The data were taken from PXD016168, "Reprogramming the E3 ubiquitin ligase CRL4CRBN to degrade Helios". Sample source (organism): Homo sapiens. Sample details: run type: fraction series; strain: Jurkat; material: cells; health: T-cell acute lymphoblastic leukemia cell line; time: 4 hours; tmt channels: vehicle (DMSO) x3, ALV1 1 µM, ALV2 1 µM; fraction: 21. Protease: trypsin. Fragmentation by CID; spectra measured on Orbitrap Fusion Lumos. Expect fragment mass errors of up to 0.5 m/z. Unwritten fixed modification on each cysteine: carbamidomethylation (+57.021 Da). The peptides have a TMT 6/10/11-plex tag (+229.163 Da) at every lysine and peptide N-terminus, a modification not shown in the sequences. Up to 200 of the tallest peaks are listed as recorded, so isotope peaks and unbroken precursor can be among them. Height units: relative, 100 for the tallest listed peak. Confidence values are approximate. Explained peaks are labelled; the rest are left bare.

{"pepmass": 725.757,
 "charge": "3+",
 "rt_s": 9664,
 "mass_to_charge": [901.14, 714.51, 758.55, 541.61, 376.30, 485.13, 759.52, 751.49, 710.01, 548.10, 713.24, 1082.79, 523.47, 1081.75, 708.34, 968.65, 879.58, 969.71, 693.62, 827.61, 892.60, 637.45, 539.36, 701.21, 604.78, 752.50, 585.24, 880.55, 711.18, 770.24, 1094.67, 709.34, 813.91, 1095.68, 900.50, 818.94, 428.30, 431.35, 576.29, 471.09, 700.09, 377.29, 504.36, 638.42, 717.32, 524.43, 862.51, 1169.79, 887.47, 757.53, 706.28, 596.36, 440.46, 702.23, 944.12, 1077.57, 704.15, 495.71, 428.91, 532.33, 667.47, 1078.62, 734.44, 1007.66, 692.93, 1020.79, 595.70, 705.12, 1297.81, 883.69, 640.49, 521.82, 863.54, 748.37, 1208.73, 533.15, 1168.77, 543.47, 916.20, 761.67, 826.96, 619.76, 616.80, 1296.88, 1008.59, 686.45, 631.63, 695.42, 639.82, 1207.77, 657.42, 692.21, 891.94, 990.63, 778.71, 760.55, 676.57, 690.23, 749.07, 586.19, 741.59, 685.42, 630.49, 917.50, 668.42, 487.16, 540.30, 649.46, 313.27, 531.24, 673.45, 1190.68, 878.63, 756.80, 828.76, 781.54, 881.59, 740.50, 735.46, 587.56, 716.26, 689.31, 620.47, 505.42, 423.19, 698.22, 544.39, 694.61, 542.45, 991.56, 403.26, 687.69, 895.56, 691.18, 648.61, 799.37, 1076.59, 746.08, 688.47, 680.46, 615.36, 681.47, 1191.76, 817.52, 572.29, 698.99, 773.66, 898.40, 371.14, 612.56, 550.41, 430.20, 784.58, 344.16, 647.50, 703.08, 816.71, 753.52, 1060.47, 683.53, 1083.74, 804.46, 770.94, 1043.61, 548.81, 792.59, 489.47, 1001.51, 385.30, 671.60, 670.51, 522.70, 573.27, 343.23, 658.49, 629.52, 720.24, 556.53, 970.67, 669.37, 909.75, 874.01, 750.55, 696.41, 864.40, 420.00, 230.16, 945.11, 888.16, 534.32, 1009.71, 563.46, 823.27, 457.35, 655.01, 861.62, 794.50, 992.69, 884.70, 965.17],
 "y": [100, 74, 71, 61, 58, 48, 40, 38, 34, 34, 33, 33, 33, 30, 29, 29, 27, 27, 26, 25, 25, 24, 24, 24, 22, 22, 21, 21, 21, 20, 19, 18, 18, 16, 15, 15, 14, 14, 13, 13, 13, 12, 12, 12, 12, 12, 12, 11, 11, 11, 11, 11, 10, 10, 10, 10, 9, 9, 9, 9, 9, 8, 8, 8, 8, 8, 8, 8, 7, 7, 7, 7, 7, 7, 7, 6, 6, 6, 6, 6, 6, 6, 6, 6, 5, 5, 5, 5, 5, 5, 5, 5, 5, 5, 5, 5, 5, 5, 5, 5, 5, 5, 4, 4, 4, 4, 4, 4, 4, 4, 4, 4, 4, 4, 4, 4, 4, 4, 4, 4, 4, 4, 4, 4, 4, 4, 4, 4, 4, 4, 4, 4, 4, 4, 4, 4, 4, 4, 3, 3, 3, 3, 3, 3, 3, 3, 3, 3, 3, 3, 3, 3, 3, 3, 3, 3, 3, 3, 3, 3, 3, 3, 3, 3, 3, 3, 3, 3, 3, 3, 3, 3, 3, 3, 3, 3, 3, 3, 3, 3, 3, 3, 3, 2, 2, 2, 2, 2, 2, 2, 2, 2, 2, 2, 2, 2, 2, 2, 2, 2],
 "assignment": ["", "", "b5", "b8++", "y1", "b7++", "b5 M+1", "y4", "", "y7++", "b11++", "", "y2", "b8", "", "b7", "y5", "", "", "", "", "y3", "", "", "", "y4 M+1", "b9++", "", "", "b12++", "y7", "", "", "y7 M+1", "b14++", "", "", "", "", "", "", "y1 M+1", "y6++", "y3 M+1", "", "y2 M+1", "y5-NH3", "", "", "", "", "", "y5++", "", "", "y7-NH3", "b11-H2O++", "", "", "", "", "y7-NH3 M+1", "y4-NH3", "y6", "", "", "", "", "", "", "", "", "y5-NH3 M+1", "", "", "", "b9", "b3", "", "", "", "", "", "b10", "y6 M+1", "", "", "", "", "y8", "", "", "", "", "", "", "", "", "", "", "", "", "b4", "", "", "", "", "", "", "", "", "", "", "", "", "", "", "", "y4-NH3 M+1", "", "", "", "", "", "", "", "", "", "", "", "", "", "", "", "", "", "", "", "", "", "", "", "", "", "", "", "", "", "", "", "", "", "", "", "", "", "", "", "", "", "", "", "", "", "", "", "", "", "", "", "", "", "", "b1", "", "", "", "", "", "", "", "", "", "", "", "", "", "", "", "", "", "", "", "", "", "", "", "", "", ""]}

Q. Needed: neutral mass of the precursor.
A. In daltons, 2174.249, from (m/z − 1.00728) × 3.

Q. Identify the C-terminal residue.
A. Lysine, symbol K.

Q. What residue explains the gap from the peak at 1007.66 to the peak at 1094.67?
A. Observed 87.01, residue mass 87.03, matched to serine (S).

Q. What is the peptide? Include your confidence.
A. LSLSQPILSQQNNFK
Confidence in the match: 99%

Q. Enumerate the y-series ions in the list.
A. y1, y2, y3, y4, y5, y6, y7 and y8.

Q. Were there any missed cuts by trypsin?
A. None.

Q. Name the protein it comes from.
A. Centrosomal protein of 295 kDa (CEP295, Q9C0D2), residues 937 to 951.

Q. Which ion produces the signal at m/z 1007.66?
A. What appears at m/z 1007.66 is y6, namely the last 6 residues (QQNNFK), charge 1+.